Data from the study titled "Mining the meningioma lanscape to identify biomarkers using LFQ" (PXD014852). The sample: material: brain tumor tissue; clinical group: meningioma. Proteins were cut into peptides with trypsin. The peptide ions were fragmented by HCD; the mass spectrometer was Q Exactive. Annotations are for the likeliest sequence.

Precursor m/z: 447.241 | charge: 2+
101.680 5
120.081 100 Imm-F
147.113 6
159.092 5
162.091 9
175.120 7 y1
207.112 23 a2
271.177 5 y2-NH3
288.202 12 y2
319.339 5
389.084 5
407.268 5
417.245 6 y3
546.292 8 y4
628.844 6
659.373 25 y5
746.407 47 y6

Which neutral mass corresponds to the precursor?
892.467 Da. Working: subtract the proton mass 1.00728 from the m/z, then multiply by 2.

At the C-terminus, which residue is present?
Arginine, symbol R.

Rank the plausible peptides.
FSLEELR
Probability: 99%

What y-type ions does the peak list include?
y1, y2, y3, y4, y5 and y6.